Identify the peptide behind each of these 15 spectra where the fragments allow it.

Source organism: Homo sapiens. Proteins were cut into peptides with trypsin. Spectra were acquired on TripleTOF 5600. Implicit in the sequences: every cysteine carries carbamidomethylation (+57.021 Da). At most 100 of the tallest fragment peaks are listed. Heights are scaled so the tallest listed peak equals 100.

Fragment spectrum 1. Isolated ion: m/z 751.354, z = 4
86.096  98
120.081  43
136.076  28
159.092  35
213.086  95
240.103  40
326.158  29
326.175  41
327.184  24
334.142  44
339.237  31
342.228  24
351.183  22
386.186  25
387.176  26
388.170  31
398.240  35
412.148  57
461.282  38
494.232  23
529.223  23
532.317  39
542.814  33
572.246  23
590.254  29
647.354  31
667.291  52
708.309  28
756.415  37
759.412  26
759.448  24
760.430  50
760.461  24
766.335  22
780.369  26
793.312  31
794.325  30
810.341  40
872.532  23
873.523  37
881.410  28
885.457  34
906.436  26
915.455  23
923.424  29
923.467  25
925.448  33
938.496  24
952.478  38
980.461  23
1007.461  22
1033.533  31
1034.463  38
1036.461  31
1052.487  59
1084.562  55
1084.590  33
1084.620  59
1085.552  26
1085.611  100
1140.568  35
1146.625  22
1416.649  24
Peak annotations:
| m/z | ion |
|---|---|
| 667.291 | y5 |
| 334.142 | y5++ |
| 780.369 | y6 |
| 881.410 | y7 |
| 952.478 | y8 |
| 980.461 | y17++ |
| 1140.568 | b11 |
| 86.096 | Imm-L/I |
| 120.081 | Imm-F |
| 136.076 | Imm-Y |
Top hit: MNTLLANGEVPGLFEGDEYATLMTQCK - possible, 60%
Precursor neutral mass: 3001.387 Da

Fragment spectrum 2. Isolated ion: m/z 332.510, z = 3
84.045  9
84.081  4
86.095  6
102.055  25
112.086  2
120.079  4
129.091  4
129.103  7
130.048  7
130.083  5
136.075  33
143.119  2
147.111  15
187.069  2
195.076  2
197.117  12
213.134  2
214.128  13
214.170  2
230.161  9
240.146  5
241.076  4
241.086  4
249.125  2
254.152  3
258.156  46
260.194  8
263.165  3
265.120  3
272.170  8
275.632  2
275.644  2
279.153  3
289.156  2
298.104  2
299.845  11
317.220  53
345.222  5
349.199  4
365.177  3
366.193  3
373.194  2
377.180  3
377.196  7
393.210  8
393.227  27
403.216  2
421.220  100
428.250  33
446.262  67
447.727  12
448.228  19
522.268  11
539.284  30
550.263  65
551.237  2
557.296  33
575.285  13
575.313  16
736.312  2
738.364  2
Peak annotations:
| m/z | ion |
|---|---|
| 147.111 | y1 |
| 260.194 | y2 |
| 317.220 | y3 |
| 446.262 | y4 |
| 575.313 | y5 |
| 738.364 | y6 |
| 258.156 | b2 |
| 421.220 | b3 |
| 550.263 | b4 |
| 275.632 | b4++ |
| 736.312 | b6 |
| 129.103 | y1-H2O |
| 428.250 | y4-H2O |
| 557.296 | y5-H2O |
| 279.153 | y5-H2O++ |
| 240.146 | b2-H2O |
| 403.216 | b3-H2O |
| 230.161 | a2 |
| 393.227 | a3 |
| 522.268 | a4 |
| 265.120 | internal TY |
| 84.045 | Imm-E-H2O |
| 84.081 | Imm-K-NH3 |
| 86.095 | Imm-L/I |
| 102.055 | Imm-E |
| 112.086 | Imm-R-NH3 |
| 136.075 | Imm-Y |
Top hit: RTYEEGLK - confident, 99%
Monoisotopic mass: 994.5084 Da | Matched intensity: 73% | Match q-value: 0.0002 | Source protein: Stress-induced-phosphoprotein 1 (STIP1, P31948) | Precursor neutral mass: 994.508 Da | Order not fixed by the main ion series: R1-T2

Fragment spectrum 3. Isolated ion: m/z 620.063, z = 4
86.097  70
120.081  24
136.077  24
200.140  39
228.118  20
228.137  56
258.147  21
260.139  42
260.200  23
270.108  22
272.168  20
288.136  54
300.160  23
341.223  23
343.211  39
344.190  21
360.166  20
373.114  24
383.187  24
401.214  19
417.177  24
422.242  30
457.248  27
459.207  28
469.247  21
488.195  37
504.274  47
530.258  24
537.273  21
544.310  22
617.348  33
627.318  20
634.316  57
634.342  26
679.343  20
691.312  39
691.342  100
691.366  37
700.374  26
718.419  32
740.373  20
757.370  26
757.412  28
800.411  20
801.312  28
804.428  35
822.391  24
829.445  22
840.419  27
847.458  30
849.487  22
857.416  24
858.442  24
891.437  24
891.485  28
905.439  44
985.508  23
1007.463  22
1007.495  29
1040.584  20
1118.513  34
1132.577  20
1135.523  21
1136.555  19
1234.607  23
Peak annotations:
| m/z | ion |
|---|---|
| 634.342 | y5 |
| 383.187 | y6++ |
| 1007.495 | y8 |
| 1136.555 | y9 |
| 740.373 | y18+++ |
| 488.195 | b4 |
| 757.370 | b6 |
| 985.508 | b8 |
| 1118.513 | y9-H2O |
| 86.097 | Imm-L/I |
Top hit: EETQLRLDVEKELEMQISMR - probable, 90%
Monoisotopic mass: 2476.2302 Da | Matched intensity: 16% | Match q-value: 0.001 | Source protein: Protein RUFY3 (RUFY3, Q7L099) | Precursor neutral mass: 2476.223 Da | Order not fixed by the main ion series: T3-Q4, L5-R6, L7-D8, V9-K11, L13-E14, Q16-R20

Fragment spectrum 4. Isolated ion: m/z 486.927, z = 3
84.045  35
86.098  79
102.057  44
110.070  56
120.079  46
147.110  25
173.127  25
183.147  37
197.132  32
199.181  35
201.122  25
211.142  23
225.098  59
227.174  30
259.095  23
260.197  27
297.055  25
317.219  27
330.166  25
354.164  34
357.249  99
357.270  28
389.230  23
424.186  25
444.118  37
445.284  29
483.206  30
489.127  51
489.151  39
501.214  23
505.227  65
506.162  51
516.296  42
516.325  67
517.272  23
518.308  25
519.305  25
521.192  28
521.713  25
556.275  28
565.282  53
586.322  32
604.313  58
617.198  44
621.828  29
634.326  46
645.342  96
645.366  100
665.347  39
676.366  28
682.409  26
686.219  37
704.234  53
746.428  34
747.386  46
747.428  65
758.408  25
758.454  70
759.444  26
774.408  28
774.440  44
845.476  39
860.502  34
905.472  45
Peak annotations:
| m/z | ion |
|---|---|
| 147.110 | y1 |
| 260.197 | y2 |
| 317.219 | y3 |
| 445.284 | y4 |
| 645.366 | y6 |
| 758.454 | y7 |
| 845.476 | y8 |
| 501.214 | b4 |
| 354.164 | b3-H2O |
| 483.206 | b4-H2O |
| 84.045 | Imm-E-H2O |
| 86.098 | Imm-L/I |
Top hit: ELEELSLEAQGIK - confident, 99%
Monoisotopic mass: 1457.7613 Da | Matched intensity: 20% | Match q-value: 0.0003 | Source protein: Eukaryotic translation initiation factor 5B (EIF5B, O60841) | Precursor neutral mass: 1457.759 Da | Order not fixed by the main ion series: E1-E4, E8-A9

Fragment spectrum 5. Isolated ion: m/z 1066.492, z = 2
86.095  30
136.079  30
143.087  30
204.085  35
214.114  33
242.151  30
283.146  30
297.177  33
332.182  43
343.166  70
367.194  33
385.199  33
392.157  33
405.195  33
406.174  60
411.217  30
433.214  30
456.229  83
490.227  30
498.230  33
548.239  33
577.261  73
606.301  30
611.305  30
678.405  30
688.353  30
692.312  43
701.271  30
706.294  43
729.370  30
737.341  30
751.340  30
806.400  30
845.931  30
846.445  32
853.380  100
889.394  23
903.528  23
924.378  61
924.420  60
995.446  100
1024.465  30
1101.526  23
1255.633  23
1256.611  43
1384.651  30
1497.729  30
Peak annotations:
| m/z | ion |
|---|---|
| 433.214 | y4 |
| 577.261 | y6 |
| 706.294 | y7 |
| 853.380 | y8 |
| 924.420 | y9 |
| 995.446 | y10 |
| 498.230 | y10++ |
| 1384.651 | y13 |
| 343.166 | b4 |
| 1024.465 | b9 |
| 86.095 | Imm-L/I |
| 136.079 | Imm-Y |
Top hit: AAAEIYEEFLAAFEGSDGNK - probable, 90%
Monoisotopic mass: 2130.9746 Da | Matched intensity: 34% | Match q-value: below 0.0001 | Source protein: U2 snRNP-associated SURP motif-containing protein (U2SURP, O15042) | Precursor neutral mass: 2130.969 Da | Order not fixed by the main ion series: A1-E4, I5-E7, E8-F9, G15-S16, D17-K20

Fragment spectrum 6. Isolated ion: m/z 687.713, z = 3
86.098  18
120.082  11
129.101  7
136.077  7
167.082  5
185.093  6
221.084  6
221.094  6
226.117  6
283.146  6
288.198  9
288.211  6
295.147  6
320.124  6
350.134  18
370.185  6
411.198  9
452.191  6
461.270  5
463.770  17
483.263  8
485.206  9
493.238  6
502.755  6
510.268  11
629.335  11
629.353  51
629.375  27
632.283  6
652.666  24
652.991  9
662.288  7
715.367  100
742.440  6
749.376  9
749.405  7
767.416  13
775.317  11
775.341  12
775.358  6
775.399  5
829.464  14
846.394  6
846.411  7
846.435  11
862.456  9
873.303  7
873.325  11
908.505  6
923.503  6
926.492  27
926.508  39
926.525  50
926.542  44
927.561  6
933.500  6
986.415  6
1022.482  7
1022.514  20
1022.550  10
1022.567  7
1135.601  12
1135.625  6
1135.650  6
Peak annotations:
| m/z | ion |
|---|---|
| 461.270 | y5 |
| 629.353 | y7 |
| 742.440 | y8 |
| 829.464 | y9 |
| 926.525 | y10 |
| 463.770 | y10++ |
| 483.263 | b4 |
| 767.416 | b7 |
| 1022.514 | b10 |
| 1135.601 | b11 |
| 129.101 | y1-H2O |
| 908.505 | y10-H2O |
| 1022.567 | y11-NH3 |
| 749.405 | b7-H2O |
| 846.435 | b8-H2O |
| 502.755 | b10-H2O++ |
| 226.117 | internal PAG |
| 411.198 | internal PQAN |
| 86.098 | Imm-L/I |
Top hit: EKPQANVPSALPSLPAGSGLK - probable, 90%
Monoisotopic mass: 2060.1266 Da | Matched intensity: 33% | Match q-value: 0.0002 | Source protein: Craniofacial development protein 1 (CFDP1, Q9UEE9) | Precursor neutral mass: 2060.117 Da | Order not fixed by the main ion series: E1-Q4, A5-V7, P8-A10, P15-A16, G17-K21

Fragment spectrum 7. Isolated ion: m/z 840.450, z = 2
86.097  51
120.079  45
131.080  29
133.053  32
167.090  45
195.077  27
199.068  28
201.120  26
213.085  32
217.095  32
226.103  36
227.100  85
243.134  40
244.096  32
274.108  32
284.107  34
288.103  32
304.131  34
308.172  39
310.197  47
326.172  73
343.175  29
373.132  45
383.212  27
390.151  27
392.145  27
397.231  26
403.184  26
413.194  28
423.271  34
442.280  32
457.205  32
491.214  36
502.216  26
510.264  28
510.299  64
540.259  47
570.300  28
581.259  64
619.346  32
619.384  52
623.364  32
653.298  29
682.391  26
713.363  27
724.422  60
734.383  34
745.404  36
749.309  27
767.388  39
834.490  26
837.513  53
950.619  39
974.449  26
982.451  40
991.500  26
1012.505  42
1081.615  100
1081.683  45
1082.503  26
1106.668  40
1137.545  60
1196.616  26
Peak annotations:
| m/z | ion |
|---|---|
| 510.299 | y4 |
| 623.364 | y5 |
| 724.422 | y6 |
| 837.513 | y7 |
| 1081.615 | y9 |
| 274.108 | b3 |
| 581.259 | b6-H2O |
| 131.080 | a2 |
| 326.172 | internal PEV |
| 570.300 | internal PEVML |
| 86.097 | Imm-L/I |
Top hit: SADPEVMLLTLSLYK - probable, 90%
Monoisotopic mass: 1678.8852 Da | Matched intensity: 24% | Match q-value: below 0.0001 | Source protein: DNA excision repair protein ERCC-6-like (ERCC6L, Q2NKX8) | Precursor neutral mass: 1678.885 Da | Order not fixed by the main ion series: S1-D3, P4-V6, M7-L8, S12-K15

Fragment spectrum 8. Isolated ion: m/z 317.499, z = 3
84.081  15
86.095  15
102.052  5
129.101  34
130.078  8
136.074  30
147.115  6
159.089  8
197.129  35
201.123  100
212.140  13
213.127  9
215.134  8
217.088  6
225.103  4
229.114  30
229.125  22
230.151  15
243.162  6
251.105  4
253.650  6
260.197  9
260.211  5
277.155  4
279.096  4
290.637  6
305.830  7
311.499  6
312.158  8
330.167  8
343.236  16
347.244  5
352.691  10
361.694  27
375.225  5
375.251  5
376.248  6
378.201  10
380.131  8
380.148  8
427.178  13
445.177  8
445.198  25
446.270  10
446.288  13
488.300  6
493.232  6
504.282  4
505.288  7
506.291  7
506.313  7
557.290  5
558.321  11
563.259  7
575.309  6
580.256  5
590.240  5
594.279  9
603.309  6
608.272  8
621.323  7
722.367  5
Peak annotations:
| m/z | ion |
|---|---|
| 147.115 | y1 |
| 621.323 | y5 |
| 722.367 | y6 |
| 361.694 | y6++ |
| 229.114 | b2 |
| 330.167 | b3 |
| 590.240 | b5 |
| 129.101 | y1-H2O |
| 230.151 | y2-H2O |
| 343.236 | y3-H2O |
| 603.309 | y5-H2O |
| 352.691 | y6-H2O++ |
| 312.158 | b3-H2O |
| 201.123 | a2 |
| 311.499 | p-H2O+++ |
| 84.081 | Imm-K-NH3 |
| 86.095 | Imm-L/I |
Top hit: EVTMELTK - likely, 75%
Precursor neutral mass: 949.475 Da

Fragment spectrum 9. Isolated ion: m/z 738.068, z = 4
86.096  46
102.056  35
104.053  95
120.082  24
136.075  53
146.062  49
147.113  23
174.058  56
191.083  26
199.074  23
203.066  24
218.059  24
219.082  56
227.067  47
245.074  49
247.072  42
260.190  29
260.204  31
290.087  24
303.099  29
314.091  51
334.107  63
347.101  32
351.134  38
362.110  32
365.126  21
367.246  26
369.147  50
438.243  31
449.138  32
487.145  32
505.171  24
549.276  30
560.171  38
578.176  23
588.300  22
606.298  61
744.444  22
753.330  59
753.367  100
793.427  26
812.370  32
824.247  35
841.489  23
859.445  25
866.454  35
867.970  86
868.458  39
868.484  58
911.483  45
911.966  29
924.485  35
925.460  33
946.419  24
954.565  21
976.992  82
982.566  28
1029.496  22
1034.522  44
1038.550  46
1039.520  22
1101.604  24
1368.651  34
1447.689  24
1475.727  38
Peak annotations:
| m/z | ion |
|---|---|
| 147.113 | y1 |
| 260.204 | y2 |
| 549.276 | y4 |
| 606.298 | y5 |
| 753.367 | y6 |
| 866.454 | y7 |
| 1029.496 | y8 |
| 1368.651 | y11 |
| 867.970 | y14++ |
| 911.483 | y15++ |
| 976.992 | y16++ |
| 1034.522 | y17++ |
| 174.058 | b1 |
| 303.099 | b2 |
| 505.171 | b4 |
| 859.445 | y14-NH3++ |
| 487.145 | b4-H2O |
| 146.062 | a1 |
| 334.107 | internal DSM |
| 449.138 | internal DSMD |
| 86.096 | Imm-L/I |
| 102.056 | Imm-E |
| 104.053 | Imm-M |
| 120.082 | Imm-F |
| 136.075 | Imm-Y |
Top hit: (+42.01)-MEDSMDMDMSPLRPQNYLFGCELK - confident, 99%
Monoisotopic mass: 2948.2523 Da | Matched intensity: 47% | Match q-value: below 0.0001 | Source protein: Nucleophosmin (NPM1, P06748) | Precursor neutral mass: 2948.243 Da | Order not fixed by the main ion series: D3-S4, M5-M7, P11-R13, P14-N16, C21-E22

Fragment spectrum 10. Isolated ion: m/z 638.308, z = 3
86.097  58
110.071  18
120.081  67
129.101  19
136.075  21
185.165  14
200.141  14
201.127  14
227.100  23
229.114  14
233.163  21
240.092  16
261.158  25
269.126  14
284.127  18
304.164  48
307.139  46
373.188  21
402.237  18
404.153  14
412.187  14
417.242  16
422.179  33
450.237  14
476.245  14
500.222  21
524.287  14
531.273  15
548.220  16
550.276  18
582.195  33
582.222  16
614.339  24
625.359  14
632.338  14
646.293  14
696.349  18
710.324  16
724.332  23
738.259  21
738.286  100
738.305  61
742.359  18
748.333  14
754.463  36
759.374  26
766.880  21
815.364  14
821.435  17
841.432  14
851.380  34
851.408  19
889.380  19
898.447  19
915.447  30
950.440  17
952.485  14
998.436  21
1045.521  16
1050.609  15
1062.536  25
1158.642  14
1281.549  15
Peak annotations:
| m/z | ion |
|---|---|
| 307.139 | y2 |
| 582.195 | y4 |
| 738.286 | y6 |
| 851.380 | y7 |
| 998.436 | y8 |
| 1281.549 | y11 |
| 304.164 | b3 |
| 417.242 | b4 |
| 632.338 | b6 |
| 915.447 | b9 |
| 1062.536 | b10 |
| 404.153 | y3-H2O |
| 129.101 | a2 |
| 227.100 | internal PE |
| 233.163 | internal FI-CO |
| 261.158 | internal FI |
| 476.245 | internal FINT |
| 86.097 | Imm-L/I |
| 120.081 | Imm-F |
Top hit: GVFINTGPEFLVGCDCK - confident, 99%
Monoisotopic mass: 1911.8859 Da | Matched intensity: 43% | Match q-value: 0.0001 | Source protein: Histone-lysine N-methyltransferase SETDB1 (SETDB1, Q15047) | Precursor neutral mass: 1911.902 Da | Order not fixed by the main ion series: G1-F3, N5-T6, G7-E9, V12-G13, C14-D15, C16-K17

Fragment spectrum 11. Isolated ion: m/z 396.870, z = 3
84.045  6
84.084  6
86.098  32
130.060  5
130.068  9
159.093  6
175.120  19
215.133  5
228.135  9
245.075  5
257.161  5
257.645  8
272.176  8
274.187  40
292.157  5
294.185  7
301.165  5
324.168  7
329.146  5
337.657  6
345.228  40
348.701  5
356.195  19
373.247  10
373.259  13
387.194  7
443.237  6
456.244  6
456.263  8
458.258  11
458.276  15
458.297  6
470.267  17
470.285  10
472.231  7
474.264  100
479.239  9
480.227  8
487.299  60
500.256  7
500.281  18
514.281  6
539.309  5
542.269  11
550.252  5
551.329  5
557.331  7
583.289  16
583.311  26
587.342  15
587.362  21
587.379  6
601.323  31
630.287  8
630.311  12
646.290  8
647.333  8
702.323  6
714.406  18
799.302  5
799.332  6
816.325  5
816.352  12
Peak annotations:
| m/z | ion |
|---|---|
| 175.120 | y1 |
| 274.187 | y2 |
| 373.259 | y3 |
| 487.299 | y4 |
| 647.333 | y5 |
| 324.168 | y5++ |
| 228.135 | b2 |
| 356.195 | b3 |
| 542.269 | b4 |
| 816.352 | b6 |
| 257.161 | y2-NH3 |
| 470.267 | y4-NH3 |
| 630.311 | y5-NH3 |
| 799.332 | b6-NH3 |
| 514.281 | a4 |
| 84.045 | Imm-Q-NH3 |
| 86.098 | Imm-L/I |
| 159.093 | Imm-W |
Top hit: LNQWCNVVR - confident, 99%
Monoisotopic mass: 1187.5870 Da | Matched intensity: 35% | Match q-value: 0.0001 | Source protein: Bifunctional glutamate/proline--tRNA ligase (EPRS1, P07814) | Precursor neutral mass: 1187.588 Da | Order not fixed by the main ion series: L1-N2

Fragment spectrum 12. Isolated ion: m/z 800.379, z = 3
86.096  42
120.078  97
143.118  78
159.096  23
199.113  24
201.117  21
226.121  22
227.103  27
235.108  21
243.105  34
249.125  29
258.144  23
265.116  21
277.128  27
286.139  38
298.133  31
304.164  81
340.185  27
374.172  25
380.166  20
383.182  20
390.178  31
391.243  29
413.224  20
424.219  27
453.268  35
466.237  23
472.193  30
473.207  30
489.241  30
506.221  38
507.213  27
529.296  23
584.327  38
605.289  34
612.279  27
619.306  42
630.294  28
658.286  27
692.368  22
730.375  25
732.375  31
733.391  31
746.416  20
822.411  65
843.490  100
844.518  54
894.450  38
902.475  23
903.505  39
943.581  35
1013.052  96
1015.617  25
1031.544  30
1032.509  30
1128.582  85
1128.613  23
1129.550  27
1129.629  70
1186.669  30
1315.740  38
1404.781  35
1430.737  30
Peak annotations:
| m/z | ion |
|---|---|
| 304.164 | y2 |
| 506.221 | y4 |
| 619.306 | y5 |
| 732.375 | y6 |
| 1031.544 | y9 |
| 1128.582 | y10 |
| 243.105 | b2 |
| 390.178 | b3 |
| 489.241 | b4 |
| 258.144 | internal SLG |
| 374.172 | internal FPE |
| 86.096 | Imm-L/I |
| 120.078 | Imm-F |
Top hit: NQFVSLGSMCFPEAVLLSDER - probable, 90%
Monoisotopic mass: 2398.1297 Da | Matched intensity: 26% | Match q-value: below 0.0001 | Source protein: Glutamine and serine-rich protein 1 (QSER1, Q2KHR3) | Precursor neutral mass: 2398.115 Da | Order not fixed by the main ion series: N1-Q2, S5-F11, E13-V15, S18-D19, E20-R21

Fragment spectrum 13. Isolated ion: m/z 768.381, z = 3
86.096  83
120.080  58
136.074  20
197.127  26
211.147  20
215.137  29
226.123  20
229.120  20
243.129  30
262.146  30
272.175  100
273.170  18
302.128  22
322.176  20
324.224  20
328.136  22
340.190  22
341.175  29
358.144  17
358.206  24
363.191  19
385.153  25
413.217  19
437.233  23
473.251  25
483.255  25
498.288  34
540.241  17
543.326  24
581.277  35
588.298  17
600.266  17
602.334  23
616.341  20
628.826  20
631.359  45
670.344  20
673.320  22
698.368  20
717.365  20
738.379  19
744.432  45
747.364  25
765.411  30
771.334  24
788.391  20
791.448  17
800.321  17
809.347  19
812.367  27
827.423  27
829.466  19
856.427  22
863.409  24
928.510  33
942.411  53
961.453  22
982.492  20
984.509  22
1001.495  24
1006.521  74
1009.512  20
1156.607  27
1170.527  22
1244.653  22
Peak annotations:
| m/z | ion |
|---|---|
| 363.191 | y3 |
| 942.411 | y8 |
| 1170.527 | y10 |
| 982.492 | y17++ |
| 340.190 | b3 |
| 631.359 | b6 |
| 744.432 | b7 |
| 322.176 | b3-H2O |
| 215.137 | a2 |
| 86.096 | Imm-L/I |
| 120.080 | Imm-F |
Top hit: ELPPPPLELFDLDETFSSEK - probable, 90%
Monoisotopic mass: 2302.1257 Da | Matched intensity: 23% | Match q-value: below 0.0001 | Source protein: Intraflagellar transport protein 52 homolog (IFT52, Q9Y366) | Precursor neutral mass: 2302.121 Da | Order not fixed by the main ion series: E1-P3, E8-F10, D11-L12, D13-S17, S18-K20

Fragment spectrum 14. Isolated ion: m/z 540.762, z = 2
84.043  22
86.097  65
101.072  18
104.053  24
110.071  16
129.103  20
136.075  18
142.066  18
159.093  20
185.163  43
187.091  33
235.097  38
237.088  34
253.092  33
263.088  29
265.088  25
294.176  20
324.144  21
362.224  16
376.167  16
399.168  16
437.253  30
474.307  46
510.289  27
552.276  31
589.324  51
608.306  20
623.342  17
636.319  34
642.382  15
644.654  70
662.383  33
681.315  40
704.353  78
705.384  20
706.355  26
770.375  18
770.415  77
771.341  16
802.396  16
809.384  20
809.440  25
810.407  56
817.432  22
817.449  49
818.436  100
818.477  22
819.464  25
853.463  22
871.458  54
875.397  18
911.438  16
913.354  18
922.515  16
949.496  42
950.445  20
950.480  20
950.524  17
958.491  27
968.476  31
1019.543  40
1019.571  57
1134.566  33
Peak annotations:
| m/z | ion |
|---|---|
| 474.307 | y4 |
| 589.324 | y5 |
| 704.353 | y6 |
| 817.449 | y7 |
| 263.088 | b2 |
| 376.167 | b3 |
| 235.097 | a2 |
| 86.097 | Imm-L/I |
| 104.053 | Imm-M |
Top hit: MMLDDIVSR with an M+1 precursor - possible, 60%
Precursor neutral mass: 1079.509 Da (M+1 peak)

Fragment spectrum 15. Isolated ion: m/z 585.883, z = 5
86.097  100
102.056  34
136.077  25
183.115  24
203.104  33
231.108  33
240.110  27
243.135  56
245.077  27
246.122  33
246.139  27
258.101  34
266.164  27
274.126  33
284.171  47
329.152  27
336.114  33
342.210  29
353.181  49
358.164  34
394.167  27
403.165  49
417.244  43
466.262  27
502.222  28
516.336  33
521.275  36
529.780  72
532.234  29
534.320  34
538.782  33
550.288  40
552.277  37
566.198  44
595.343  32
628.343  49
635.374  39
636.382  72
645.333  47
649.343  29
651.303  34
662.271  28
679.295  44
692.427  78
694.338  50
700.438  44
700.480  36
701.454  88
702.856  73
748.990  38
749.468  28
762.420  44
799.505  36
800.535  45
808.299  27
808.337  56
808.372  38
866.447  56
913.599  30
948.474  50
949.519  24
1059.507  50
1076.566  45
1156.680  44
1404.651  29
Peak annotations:
| m/z | ion |
|---|---|
| 284.171 | y2 |
| 534.320 | y4 |
| 649.343 | y5 |
| 762.420 | y6 |
| 948.474 | y8 |
| 1076.566 | y9 |
| 538.782 | y9++ |
| 645.333 | y11++ |
| 702.856 | y12++ |
| 866.447 | y15++ |
| 394.167 | b3 |
| 566.198 | b5 |
| 679.295 | b6 |
| 808.337 | b7 |
| 266.164 | y2-H2O |
| 1059.507 | y9-NH3 |
| 529.780 | y9-H2O++ |
| 694.338 | y12-NH3++ |
| 1404.651 | b12-H2O |
| 203.104 | a2 |
| 651.303 | a6 |
| 358.164 | internal DLE |
| 403.165 | internal ELC |
| 86.097 | Imm-L/I |
| 102.056 | Imm-E |
| 136.077 | Imm-Y |
Top hit: TEYGDLELCIEVVDNVQDAIDHIHK - confident, 99%
Monoisotopic mass: 2924.3862 Da | Matched intensity: 44% | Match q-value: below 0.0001 | Source protein: Delta-1-pyrroline-5-carboxylate synthase (ALDH18A1, P54886) | Precursor neutral mass: 2924.379 Da | Order not fixed by the main ion series: T1-Y3, G4-D5, L8-I10, E11-V13, N15-V16, D18-A19, H22-I23, H24-K25